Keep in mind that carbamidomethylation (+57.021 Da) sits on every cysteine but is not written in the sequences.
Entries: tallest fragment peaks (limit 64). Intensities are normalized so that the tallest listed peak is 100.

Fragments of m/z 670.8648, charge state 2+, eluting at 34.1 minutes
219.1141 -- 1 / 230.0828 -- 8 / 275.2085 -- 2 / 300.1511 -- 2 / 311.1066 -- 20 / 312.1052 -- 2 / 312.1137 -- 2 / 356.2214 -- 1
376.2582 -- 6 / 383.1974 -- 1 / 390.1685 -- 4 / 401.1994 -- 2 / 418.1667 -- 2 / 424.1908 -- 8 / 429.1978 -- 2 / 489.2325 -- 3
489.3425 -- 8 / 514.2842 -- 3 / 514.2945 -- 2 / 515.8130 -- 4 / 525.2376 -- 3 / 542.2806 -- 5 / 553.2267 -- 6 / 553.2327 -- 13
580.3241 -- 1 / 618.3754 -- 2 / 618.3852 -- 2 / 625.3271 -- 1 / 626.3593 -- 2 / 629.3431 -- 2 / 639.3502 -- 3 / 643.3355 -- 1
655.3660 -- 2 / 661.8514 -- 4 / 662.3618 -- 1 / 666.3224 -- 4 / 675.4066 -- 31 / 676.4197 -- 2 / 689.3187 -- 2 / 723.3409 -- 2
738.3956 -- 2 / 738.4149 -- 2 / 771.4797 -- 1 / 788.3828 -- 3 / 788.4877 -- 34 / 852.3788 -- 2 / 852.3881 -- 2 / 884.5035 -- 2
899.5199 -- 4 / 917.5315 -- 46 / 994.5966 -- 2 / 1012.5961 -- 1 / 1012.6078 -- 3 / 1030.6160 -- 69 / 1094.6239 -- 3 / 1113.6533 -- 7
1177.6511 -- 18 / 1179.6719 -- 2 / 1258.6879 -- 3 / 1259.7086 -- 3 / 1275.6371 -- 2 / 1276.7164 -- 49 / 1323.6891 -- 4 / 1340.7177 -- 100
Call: YM[Oxidation]IEIGEITKK
ID confidence: 99%
Formula: C60H101N13O19S
Theoretical neutral mass: 1339.7057 Da
Precursor mass error: +6.9 ppm
Backbone bonds with an ion: 9 of 10
Neutral mass: 1339.715 Da
Residues whose order the peaks leave open: none
Explained peaks: y2 at 275.2085, b2 at 311.1066, internal IEI at 356.2214, y3 at 376.2582, internal M[Oxidation]IE at 390.1685, b3 at 424.1908, internal EIGE at 429.1978, b4-CH4SO at 489.2325, y4 at 489.3425, y9^2 at 515.8130, a4 at 525.2376, b4 at 553.2327, y10-H2O^2 at 580.3241, y5 at 618.3852, prec-H2O^2 at 661.8514, b5 at 666.3224, y6 at 675.4066, b6 at 723.3409, b7-CH4SO at 788.3828, y7 at 788.4877, b7 at 852.3788, y8-H2O at 899.5199, y8 at 917.5315, y9-H2O at 1012.6078, y9 at 1030.6160, y10-CH4SO at 1113.6533, y10 at 1177.6511, prec at 1340.7177

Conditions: Sample origin: Chryseobacterium nematophagum. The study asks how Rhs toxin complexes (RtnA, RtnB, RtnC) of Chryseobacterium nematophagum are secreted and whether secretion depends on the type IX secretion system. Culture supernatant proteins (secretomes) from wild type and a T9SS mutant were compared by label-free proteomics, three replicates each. Sample conditions: material: culture supernatant (secreted proteins); genotype: wild type; time: overnight culture; extract: TCA precipitation. enzyme=trypsin. Spectra from timsTOF HT.